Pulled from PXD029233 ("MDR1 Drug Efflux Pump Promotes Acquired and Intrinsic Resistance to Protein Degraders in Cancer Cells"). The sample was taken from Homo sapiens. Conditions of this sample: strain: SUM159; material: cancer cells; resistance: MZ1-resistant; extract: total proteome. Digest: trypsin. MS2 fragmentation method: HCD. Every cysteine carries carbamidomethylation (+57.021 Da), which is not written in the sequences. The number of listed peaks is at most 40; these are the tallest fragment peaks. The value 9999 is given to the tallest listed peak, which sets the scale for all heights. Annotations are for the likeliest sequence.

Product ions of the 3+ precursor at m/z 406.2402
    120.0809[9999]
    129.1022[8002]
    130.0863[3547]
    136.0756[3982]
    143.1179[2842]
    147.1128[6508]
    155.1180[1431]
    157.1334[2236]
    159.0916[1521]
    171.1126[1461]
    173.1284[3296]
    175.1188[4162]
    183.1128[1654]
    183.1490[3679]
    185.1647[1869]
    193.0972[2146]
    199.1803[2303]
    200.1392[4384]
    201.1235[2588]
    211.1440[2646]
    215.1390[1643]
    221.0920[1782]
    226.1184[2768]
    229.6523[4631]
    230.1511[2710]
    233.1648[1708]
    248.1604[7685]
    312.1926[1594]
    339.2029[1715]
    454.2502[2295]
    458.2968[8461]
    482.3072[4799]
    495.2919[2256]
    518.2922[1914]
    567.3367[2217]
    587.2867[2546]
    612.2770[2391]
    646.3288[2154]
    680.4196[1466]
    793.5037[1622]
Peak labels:
120.0809: Imm-F
129.1022: y1-H2O
130.0863: y1-NH3
147.1128: y1
183.1490: IP-CO internal
200.1392: a2
211.1440: IP internal
215.1390: IT internal
229.6523: y4^2+
230.1511: y2-H2O
248.1604: y2
312.1926: PIT internal
458.2968: y4
495.2919: y8^2+
646.3288: b5
Call: NIDRFIPITK
Reliability: near certain
Next best: none
PTMs: none
Precursor mass error: +1.0 ppm
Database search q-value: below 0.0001
Protein match: Protein YIF1B (YIF1B, Q5BJH7)
Protein positions: 99-108
Protein's organism: Homo sapiens